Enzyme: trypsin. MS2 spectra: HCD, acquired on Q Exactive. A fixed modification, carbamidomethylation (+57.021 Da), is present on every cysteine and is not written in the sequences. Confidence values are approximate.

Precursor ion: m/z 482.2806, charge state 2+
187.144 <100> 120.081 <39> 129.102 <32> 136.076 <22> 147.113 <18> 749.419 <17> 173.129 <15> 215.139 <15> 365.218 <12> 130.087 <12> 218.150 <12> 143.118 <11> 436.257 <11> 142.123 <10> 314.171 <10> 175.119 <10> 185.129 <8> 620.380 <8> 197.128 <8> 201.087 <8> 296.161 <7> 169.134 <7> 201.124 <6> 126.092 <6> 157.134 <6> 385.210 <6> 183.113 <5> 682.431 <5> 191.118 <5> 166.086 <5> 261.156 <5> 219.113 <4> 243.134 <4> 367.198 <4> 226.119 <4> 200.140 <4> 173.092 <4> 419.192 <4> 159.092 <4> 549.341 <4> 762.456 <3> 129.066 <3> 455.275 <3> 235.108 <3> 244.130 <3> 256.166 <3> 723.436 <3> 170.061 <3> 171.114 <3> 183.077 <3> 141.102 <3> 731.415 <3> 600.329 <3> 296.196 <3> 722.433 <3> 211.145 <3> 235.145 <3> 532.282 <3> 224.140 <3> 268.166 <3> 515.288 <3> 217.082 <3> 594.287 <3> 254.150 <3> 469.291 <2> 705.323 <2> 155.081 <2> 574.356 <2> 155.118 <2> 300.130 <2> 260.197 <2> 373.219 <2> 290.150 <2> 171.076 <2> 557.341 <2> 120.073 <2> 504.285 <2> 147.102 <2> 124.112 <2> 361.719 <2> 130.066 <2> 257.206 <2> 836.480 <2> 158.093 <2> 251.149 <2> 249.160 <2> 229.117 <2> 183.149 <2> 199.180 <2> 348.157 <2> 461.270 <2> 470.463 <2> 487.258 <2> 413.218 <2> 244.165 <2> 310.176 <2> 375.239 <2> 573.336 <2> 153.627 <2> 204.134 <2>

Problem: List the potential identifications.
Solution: TIEALAFAK (99%)

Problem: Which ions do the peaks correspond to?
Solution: 147.113 y1; 218.150 y2; 365.218 y3; 436.257 y4; 549.341 y5; 620.380 y6; 749.419 y7; 215.139 b2; 129.102 y1-H2O; 130.087 y1-NH3; 200.140 y2-H2O; 201.124 y2-NH3; 731.415 y7-H2O; 197.128 b2-H2O; 187.144 a2; 157.134 internal AL-CO; 173.092 internal EA-CO; 183.077 internal EA-H2O; 185.129 internal AL; 191.118 internal AF-CO; 201.087 internal EA; 219.113 internal AF; 243.134 internal IE; 256.166 internal ALA; 290.150 internal AFA; 296.161 internal IEA-H2O; 314.171 internal IEA; 385.210 internal EALA; 120.081 imm(F)

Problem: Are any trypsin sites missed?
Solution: Missed sites: 0.